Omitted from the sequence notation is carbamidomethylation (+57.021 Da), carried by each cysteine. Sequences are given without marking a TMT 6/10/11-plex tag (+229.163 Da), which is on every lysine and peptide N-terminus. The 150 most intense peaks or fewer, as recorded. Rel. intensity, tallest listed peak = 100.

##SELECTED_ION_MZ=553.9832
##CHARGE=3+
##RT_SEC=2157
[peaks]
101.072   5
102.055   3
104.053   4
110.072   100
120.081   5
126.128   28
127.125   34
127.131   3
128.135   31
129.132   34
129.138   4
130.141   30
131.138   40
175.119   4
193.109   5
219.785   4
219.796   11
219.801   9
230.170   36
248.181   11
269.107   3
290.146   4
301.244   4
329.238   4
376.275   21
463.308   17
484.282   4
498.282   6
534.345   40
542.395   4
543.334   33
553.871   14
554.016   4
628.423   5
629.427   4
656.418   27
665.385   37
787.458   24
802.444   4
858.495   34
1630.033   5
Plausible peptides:
* VVDLMAHMASK (0.99)
Modifications: only the fixed ones; Theoretical neutral mass: 1658.9254 Da; Bond coverage: 9 of 10; Measured neutral mass: 1658.928 Da; Residues whose order the peaks leave open: V2-D3
Assigned peaks:
| m/z | ion |
|---|---|
| 104.053 | imm. M |
| 110.072 | imm. H |
| 126.128 | reporter |
| 127.125 | reporter |
| 127.131 | reporter |
| 128.135 | reporter |
| 129.132 | reporter |
| 129.138 | reporter |
| 130.141 | reporter |
| 131.138 | reporter |
| 230.170 | tag ion |
| 269.107 | int(HM) |
| 301.244 | a1 |
| 329.238 | b1 |
| 376.275 | y1 |
| 463.308 | y2 |
| 498.282 | b7++ |
| 534.345 | y3 |
| 543.334 | b3 |
| 628.423 | a4 |
| 629.427 | a4 iso1 |
| 656.418 | b4 |
| 665.385 | y4 |
| 787.458 | b5 |
| 802.444 | y5 |
| 858.495 | b6 |

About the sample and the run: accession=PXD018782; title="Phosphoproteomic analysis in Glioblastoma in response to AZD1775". The origin of the sample is Homo sapiens. The peptides result from digestion with trypsin. MS2 fragmentation method: HCD.